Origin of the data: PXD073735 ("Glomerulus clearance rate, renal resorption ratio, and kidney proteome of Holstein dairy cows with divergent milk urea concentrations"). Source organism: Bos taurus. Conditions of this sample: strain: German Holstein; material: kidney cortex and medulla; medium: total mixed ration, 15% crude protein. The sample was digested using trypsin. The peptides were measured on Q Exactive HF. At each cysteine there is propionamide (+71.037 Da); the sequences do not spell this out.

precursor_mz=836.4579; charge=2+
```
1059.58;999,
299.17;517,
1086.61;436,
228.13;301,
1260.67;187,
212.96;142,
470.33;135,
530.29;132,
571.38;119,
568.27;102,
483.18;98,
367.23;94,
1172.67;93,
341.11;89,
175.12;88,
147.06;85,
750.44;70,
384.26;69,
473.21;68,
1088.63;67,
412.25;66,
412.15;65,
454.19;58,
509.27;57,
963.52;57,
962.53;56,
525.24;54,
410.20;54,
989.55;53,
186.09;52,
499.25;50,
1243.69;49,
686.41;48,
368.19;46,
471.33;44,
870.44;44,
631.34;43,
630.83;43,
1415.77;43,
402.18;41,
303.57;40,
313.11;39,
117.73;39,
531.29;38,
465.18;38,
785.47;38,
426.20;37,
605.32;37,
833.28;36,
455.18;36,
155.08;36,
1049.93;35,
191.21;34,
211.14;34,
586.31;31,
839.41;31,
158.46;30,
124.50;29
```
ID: LNAICPGFVDTPILK (very strong)
Modified residues: only the fixed ones; Formula: C77H126N18O21S; Monoisotopic mass: 1670.9066 Da; Intensity explained: 39%; Measured neutral mass: 1670.901 Da
Marked peaks:
- b_2, 228.13
- b_3, 299.17
- a_4, 384.26
- b_4, 412.25
- y_4, 470.33
- int(NAIC), 473.21
- y_5, 571.38
- b_5, 586.31
- y_11^2+, 630.83
- y_11^2+ isotope, 631.34
- y_6, 686.41
- y_7, 785.47
- y_9, 989.55
- y_10, 1086.61
- y_11, 1260.67